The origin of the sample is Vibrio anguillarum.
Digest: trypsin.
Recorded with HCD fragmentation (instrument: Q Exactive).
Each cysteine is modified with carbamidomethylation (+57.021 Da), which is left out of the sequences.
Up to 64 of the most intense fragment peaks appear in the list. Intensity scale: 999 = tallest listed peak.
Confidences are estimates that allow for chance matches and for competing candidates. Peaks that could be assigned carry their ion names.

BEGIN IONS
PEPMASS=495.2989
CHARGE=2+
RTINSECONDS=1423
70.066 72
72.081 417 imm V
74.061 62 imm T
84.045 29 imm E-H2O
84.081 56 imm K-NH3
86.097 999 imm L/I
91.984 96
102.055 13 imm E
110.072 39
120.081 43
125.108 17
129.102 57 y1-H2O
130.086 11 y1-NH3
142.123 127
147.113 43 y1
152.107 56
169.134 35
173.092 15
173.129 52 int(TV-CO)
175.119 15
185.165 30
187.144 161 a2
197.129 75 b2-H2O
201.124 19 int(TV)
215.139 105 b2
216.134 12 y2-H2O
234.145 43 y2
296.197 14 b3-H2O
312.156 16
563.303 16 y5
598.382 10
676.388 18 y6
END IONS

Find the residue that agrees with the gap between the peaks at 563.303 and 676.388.
Gap of 113.085 observed, consistent with residue mass 113.084 for leucine or isoleucine (L/I).

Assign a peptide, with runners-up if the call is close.
1) LTVLESLSK 0.99

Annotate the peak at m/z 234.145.
Peak at m/z 234.145, assigned y2: the last 2 residues (SK), charge 1+.

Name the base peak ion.
m/z 86.097 is identified as imm L/I, representing the immonium ion of leucine or isoleucine.

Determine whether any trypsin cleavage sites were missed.
None were missed.